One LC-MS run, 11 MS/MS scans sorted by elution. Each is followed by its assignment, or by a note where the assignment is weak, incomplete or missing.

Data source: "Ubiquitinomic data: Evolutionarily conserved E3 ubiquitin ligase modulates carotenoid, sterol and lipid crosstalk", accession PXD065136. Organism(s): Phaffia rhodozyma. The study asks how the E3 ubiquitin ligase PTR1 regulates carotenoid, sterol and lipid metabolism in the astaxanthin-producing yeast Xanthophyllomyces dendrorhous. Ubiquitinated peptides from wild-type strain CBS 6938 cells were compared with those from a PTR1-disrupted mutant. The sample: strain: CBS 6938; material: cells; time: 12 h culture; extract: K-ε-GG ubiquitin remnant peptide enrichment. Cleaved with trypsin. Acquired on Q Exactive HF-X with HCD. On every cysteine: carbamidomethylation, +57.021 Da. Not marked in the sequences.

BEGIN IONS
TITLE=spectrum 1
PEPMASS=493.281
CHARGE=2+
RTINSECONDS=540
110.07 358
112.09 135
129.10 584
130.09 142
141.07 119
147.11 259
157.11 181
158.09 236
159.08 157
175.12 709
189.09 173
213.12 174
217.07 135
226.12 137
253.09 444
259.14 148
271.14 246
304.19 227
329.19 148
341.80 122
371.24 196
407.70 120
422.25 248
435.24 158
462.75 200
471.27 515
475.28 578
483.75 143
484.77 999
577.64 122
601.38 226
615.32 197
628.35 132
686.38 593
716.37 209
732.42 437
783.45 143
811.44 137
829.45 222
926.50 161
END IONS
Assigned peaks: immonium R-NH3 at 112.09 | y1-H2O at 157.11 | y1-NH3 at 158.09 | y1 at 175.12 | b3 at 371.24 | prec-NH3 2+ at 484.77 | y6 at 615.32 | y7 at 716.37 | a8 at 783.45 | b8 at 811.44 | y8 at 829.45
Candidates: {"RLTPGTNAR": 0.85}
Molecular formula: C40H72N16O13 | Intensity explained: 32% | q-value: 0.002 | Protein match: Atp-dependent transporter (A0A0F7SLY6)

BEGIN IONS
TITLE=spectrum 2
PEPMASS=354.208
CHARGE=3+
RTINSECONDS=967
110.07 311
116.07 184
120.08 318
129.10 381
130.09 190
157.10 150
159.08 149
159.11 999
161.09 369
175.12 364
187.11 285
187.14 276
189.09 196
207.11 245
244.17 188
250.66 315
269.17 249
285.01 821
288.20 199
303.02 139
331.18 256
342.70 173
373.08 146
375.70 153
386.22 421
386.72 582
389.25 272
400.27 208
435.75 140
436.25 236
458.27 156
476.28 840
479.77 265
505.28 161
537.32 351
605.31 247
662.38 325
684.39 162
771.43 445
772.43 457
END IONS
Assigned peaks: a2 at 129.10 | b2 at 157.10 | y1 at 175.12 | y2 at 288.20 | y3 at 389.25 | y4-H2O at 458.27 | y4 at 476.28 | y6 at 662.38
Candidates: {"VGK[GG]SVSTIR": 0.95}
Molecular formula: C44H81N15O15 | Intensity explained: 22% | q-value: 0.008 | Protein match: Ubiquitin-like proteins (A0A0F7SFC6)
Likely also present: TSVSFHRPK [z=3] - b2 at 189.09 | y2 at 244.17 | y3 at 400.27 | y4 at 537.32 | y5 at 684.39 | y6 at 771.43

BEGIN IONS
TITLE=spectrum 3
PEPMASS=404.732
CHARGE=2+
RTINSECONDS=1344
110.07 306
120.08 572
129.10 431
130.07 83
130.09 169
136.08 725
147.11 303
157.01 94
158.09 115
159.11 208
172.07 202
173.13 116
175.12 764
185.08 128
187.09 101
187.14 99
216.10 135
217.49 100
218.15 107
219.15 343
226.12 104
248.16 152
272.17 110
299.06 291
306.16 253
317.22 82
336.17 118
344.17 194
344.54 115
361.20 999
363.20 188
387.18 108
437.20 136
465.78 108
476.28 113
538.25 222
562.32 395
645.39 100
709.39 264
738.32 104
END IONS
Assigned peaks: immonium F at 120.08 | y1-H2O at 129.10 | y1-NH3 at 130.09 | y1 at 147.11 | a2 at 219.15 | y2 at 248.16 | y5 at 562.32 | y6 at 709.39
Candidates: {"VFTNVTK": 0.75}

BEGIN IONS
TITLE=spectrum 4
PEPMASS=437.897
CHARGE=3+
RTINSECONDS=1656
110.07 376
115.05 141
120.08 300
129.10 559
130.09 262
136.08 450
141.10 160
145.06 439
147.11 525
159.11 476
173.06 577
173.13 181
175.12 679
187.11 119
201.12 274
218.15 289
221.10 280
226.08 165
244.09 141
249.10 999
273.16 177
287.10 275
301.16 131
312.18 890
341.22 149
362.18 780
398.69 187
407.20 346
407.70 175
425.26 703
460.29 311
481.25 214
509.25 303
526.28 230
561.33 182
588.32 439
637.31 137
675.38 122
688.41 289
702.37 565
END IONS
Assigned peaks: immonium H at 110.07 | immonium F at 120.08 | y1-H2O at 129.10 | y1-NH3 at 130.09 | y1 at 147.11 | y2-NH3 at 201.12 | y2 at 218.15 | a2 at 221.10 | b2 at 249.10 | b3 at 362.18 | y3 at 460.29 | a4 at 481.25 | b4 at 509.25 | int(HLFQ) at 526.28 | y4 at 561.33 | b5 at 637.31 | y5 at 675.38
Candidates: {"[Gln->pyro-Glu]-QHLFQNTK[GG]AK": 0.95}
Molecular formula: C58H90N18O17 | Intensity explained: 44% | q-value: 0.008 | Protein match: 40s ribosomal protein s11 (A0A0F7SWC9)

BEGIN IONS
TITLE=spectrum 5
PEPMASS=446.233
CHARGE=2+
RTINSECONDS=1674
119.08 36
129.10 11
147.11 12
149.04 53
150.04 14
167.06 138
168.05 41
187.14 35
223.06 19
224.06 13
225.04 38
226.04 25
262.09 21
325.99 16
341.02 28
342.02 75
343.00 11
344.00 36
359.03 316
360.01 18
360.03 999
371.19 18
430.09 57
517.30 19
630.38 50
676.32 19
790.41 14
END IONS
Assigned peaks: y1-H2O at 129.10 | y1 at 147.11 | b2 at 262.09 | y5 at 517.30 | y6 at 630.38
Candidates: {"NM[Oxidation]LDAAIK": 0.70}

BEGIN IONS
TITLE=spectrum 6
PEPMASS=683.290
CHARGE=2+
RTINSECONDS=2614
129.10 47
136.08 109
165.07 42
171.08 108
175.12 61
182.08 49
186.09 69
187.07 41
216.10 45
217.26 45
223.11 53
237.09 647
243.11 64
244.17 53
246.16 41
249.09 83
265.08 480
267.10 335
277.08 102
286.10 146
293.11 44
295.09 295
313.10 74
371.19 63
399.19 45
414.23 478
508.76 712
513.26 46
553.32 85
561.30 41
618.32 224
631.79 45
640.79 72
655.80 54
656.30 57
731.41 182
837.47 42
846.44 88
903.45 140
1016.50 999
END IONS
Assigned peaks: none made
Candidates: unassigned

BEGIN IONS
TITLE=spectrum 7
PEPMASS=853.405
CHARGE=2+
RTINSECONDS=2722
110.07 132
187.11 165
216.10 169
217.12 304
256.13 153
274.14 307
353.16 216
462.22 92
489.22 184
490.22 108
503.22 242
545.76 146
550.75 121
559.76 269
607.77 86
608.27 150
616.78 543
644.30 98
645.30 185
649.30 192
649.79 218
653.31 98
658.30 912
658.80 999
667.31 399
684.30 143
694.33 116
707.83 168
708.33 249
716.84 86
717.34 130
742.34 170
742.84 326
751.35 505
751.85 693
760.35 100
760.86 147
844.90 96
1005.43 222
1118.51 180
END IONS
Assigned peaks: none made
Candidates: no confident match

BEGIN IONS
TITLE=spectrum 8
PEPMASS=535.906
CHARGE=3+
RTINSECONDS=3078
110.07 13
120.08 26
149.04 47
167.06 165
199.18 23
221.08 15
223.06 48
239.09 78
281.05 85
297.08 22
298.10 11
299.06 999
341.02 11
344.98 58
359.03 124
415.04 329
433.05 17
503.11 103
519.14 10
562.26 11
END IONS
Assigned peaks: none made
Candidates: no reliable match

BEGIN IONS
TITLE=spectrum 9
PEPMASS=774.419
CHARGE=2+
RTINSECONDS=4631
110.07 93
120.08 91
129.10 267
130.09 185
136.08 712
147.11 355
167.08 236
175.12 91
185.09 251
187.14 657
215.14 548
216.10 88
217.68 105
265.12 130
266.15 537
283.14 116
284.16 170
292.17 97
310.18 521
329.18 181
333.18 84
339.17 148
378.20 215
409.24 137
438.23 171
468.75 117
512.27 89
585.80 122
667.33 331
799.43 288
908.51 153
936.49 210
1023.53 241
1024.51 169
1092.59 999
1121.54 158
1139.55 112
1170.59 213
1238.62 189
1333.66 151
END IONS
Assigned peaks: y1-H2O at 129.10 | y1-NH3 at 130.09 | immonium Y at 136.08 | y1 at 147.11 | int(PSV-H2O) at 266.15 | int(PSV) at 284.16 | b4-H2O at 339.17 | b5-H2O at 438.23 | y8 at 908.51 | y10 at 1092.59
Candidates: {"ATPSVPSPSYTSILK": 0.60}

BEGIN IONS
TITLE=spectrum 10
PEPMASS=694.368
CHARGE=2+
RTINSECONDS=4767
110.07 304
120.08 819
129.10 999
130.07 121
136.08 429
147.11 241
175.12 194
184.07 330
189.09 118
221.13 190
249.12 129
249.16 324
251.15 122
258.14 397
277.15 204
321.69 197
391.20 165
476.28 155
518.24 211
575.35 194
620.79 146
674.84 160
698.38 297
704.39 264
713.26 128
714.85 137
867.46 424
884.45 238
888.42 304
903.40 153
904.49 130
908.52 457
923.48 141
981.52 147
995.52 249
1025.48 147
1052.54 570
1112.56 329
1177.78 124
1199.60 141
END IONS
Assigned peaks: immonium F at 120.08 | y1-H2O at 129.10 | immonium Y at 136.08 | y1 at 147.11 | y2-H2O at 258.14 | b3 at 391.20 | y7 at 884.45 | b9 at 1112.56
Candidates: {"FKDIFQGIYEK": 0.75}

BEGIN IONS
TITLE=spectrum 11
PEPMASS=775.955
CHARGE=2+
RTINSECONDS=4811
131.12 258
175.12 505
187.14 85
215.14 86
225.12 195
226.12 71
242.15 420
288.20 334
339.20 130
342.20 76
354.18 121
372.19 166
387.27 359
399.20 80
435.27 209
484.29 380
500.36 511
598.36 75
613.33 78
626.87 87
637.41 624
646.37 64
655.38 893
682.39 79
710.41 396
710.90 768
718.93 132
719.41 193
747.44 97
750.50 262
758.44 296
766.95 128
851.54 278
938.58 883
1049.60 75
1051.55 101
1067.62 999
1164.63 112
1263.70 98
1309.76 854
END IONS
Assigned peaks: y1 at 175.12 | y2 at 288.20 | y3 at 387.27 | y4 at 500.36 | prec-H2O 2+ at 766.95 | b9 at 1051.55 | b10 at 1164.63 | b11 at 1263.70
Candidates: {"KFPDHGRGRIVIR": 0.55}